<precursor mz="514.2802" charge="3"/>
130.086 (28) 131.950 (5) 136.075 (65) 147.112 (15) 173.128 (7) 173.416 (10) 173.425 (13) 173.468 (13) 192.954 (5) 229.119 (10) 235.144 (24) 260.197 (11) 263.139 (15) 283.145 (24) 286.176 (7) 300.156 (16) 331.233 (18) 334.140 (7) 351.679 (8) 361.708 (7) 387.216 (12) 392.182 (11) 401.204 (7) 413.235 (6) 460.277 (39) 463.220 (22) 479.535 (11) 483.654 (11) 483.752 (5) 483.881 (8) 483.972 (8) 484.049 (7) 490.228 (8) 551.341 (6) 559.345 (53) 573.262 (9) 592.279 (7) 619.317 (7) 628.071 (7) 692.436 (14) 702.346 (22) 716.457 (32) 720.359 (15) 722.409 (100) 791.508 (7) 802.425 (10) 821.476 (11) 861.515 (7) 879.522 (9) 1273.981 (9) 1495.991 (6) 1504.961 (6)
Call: VK[Carboxymethyl]DFATVYVEAIK
Est. probability: 75%
Next best: another sequence or form (prob. 25%)
What each peak is:
130.086 y(1)-NH3
136.075 imm(Y)
147.112 y(1)
229.119 int. VE
235.144 int. VY-CO
260.197 y(2)
263.139 int. VY
286.176 b(2)
300.156 int. VEA
331.233 y(3)
334.140 int. DFA
351.679 b(6)-H2O 2+
361.708 y(6) 2+
392.182 int. YVE
401.204 b(3)
460.277 y(4)
463.220 int. YVEA
559.345 y(5)
702.346 b(6)-H2O
720.359 b(6)
722.409 y(6)
821.476 y(7)

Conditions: Species: Mus musculus. Protein cleavage by trypsin. Spectra were acquired on Orbitrap Fusion.